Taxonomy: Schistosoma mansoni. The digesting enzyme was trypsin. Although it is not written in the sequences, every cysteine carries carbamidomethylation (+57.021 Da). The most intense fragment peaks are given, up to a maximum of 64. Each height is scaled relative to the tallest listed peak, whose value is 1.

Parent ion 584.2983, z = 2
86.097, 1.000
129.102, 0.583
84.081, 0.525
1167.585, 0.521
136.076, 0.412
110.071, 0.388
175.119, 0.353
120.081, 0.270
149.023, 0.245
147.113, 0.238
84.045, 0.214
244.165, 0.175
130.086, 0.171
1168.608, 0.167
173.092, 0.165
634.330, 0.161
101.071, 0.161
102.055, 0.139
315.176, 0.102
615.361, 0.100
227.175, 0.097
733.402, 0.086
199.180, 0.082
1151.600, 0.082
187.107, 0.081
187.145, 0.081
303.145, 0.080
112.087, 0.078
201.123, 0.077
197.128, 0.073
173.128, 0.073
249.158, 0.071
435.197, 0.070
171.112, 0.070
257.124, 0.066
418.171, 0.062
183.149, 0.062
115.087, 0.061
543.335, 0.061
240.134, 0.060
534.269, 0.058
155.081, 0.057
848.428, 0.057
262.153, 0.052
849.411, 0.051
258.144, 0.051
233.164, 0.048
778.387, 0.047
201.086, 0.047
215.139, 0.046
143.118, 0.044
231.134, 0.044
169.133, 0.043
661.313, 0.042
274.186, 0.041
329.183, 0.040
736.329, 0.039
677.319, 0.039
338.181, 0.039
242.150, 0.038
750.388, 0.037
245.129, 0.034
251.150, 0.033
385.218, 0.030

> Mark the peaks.
imm Q-NH3 at 84.045; imm Q at 101.071; imm R-NH3 at 112.087; imm F at 120.081; imm Y at 136.076; y1 at 175.119; y2-NH3 at 245.129; y2 at 262.153; b2-NH3 at 303.145; b3-NH3 at 418.171; b3 at 435.197; b4 at 534.269; y5 at 634.330; y6 at 733.402; b6 at 778.387; y7 at 848.428; prec at 1167.585

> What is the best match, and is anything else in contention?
{"YRDVPFQSR": "very strong"}